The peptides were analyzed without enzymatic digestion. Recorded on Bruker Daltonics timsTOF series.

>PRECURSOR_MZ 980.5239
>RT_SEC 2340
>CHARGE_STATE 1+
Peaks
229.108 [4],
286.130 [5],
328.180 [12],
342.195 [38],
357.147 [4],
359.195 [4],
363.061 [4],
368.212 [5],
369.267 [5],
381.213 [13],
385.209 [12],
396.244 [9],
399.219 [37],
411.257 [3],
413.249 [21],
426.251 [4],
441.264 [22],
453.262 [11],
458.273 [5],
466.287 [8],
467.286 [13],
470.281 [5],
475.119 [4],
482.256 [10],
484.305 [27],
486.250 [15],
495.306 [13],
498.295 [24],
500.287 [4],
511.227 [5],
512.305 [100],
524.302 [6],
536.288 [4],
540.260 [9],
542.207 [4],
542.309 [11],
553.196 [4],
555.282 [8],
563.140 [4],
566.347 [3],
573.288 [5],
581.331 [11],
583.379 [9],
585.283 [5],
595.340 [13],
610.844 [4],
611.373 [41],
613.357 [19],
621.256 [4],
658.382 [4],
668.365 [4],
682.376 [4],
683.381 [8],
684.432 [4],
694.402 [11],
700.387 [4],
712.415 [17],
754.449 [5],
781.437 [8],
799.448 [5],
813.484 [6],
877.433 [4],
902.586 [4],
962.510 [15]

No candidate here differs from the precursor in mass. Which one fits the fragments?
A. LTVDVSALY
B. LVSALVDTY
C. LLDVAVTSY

C, LLDVAVTSY.

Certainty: near certain
Fragment ions:
- y5, 540.260
- b3, 342.195
- b4, 441.264
- b5, 512.305
- b6, 611.373
- b7, 712.415
- b8, 799.448
- b7-H2O, 694.402
- b8-H2O, 781.437
- a5, 484.305
- a6, 583.379
- precursor-H2O, 962.510
- internal LDV, 328.180
- internal DVAV, 385.209
- internal LDVA, 399.219